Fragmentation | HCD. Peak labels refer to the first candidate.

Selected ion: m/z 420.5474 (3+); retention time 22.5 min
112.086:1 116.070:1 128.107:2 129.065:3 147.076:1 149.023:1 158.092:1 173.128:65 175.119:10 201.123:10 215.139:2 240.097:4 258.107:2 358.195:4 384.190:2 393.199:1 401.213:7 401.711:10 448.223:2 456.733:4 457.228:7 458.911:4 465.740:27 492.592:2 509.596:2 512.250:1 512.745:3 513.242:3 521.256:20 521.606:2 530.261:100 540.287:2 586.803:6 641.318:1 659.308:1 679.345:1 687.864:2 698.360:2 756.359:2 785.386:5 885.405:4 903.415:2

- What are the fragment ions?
  Imm-R-NH3: 112.086
y1-NH3+: 158.092
a2+: 173.128
y1+: 175.119
b2+: 201.123
internal EQ-H2O: 240.097
internal EQ: 258.107
y6++: 358.195
y3-NH3+: 384.190
y7-NH3++: 393.199
y3+: 401.213
y7++: 401.711
y8-H2O++: 456.733
y8-NH3++: 457.228
y8++: 465.740
y9-H2O++: 521.256
y9++: 530.261
y4-NH3+: 540.287
y10++: 586.803
y6-NH3+: 698.360
y7-NH3+: 785.386

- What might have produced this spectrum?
  SLEQSGTRPER (0.99)

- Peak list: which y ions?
  y1, y3, y6, y7, y8, y9 and y10.

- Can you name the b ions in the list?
  b2.

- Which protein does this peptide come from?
  ER membrane protein complex subunit 1 (EMC1, Q8N766), residues 394 to 404.

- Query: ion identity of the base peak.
  m/z 530.261 is y9++: the last 9 residues (EQSGTRPER), charge 2+.